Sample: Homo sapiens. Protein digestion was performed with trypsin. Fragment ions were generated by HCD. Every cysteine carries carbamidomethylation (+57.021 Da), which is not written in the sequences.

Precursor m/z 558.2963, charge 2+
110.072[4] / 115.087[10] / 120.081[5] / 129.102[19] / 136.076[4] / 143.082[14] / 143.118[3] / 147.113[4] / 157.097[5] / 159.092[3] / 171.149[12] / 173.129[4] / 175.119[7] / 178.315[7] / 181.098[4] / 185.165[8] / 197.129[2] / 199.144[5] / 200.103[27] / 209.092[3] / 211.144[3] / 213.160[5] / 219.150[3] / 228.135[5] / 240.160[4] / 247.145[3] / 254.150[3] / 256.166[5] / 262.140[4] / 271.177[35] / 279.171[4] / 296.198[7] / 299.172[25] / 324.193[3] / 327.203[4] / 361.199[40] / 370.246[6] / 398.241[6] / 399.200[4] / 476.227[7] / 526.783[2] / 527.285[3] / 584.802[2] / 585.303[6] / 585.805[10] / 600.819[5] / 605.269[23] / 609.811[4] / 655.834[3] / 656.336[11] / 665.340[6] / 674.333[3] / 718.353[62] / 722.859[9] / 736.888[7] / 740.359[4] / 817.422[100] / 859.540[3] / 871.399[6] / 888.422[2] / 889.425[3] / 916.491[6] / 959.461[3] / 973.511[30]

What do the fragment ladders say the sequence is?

With m/z 558.2963 and charge 2+, the precursor has a neutral mass of 1114.578 Da.

For the y series, read from the C-terminus and start from water plus a proton (19.018):
y1 175.119: +156.101 = R
y2 361.199: +186.080 = W
y3 476.227: +115.028 = D
y4 605.269: +129.042 = E
y5 718.353: +113.084 = L/I
y6 817.422: +99.069 = V
y7 916.491: +99.069 = V
y8 973.511: +57.020 = G
Difference between MH+ and the last y ion: 142.07 = tentatively A + A

b ladder as read from the N-terminus, with a proton (1.007) as the base:
b2 143.082: +142.075 = tentatively A + A
b3 200.103: +57.021 = G
b4 299.172: +99.069 = V
b5 398.241: +99.069 = V

These singly charged ions give only part of the sequence: <gap 142.075>GVVLEDWR. I and L are not distinguished.

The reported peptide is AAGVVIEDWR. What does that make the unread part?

142.075 Da is AA, whose residues add up to 142.074.
Whole peptide: calculated 1114.577 Da, measured 1114.578.

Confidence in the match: near certain, 99%
Fragment annotation:
* 817.422 = y6
* 718.353 = y5
* 361.199 = y2
* 271.177 = a4
* 973.511 = y8
* 200.103 = b3
* 299.172 = b4
* 605.269 = y4
* 129.102 = int(GV-CO)
* 143.082 = b2
* 171.149 = int(VV-CO)
* 115.087 = a2
* 185.165 = int(VI-CO)
* 476.227 = y3
* 175.119 = y1
* 398.241 = b5
* 916.491 = y7
* 370.246 = a5
* 199.144 = int(VV)
* 228.135 = int(AGV)
* 213.160 = int(VI)
* 256.166 = int(GVV)
* 157.097 = int(GV)
* 327.203 = int(AGVV)
* 159.092 = imm. W